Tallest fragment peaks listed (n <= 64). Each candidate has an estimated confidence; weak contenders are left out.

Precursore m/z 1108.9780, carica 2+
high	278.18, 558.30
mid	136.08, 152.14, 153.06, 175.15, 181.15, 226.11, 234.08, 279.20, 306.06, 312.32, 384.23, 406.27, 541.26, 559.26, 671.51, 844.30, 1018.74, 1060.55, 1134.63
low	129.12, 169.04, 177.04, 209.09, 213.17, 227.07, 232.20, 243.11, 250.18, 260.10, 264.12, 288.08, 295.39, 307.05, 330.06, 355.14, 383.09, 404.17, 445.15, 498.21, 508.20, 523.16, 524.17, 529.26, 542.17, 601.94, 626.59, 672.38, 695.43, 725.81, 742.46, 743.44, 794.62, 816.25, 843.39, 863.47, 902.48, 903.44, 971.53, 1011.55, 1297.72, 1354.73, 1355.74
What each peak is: y1 +R (175.15); y3 +ND (404.17); y5 +PG (558.30); y6 +L (671.51); y7 +A (742.46); y8 +T (843.39); y9 +Q (971.53); y10 +Y (1134.63); y11 +Y (1297.72); y12 +G (1354.73); y18 2+ (1018.74); b7 (863.47); y5-NH3 (541.26); b2-H3PO4 (181.15); b3-H3PO4 (278.18); b4-H3PO4 (406.27); b8-NH3 (903.44); imm. Y (136.08); y5 M+1 (559.26); y6 M+1 (672.38); y12 M+1 (1355.74)
Peptide: T[Phospho]PPQEETGYYQTALPGNDR
Probability correct: 0.95
Matched intensity: 48%
Cleavages seen: 11 of 18
Protein's organism: Mus musculus
Neutral mass: 2215.941 Da

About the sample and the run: The biological source of the sample is Mus musculus. The spectra were recorded on Orbitrap Fusion Lumos. Fragment masses are of low resolution, good to about 0.5 m/z.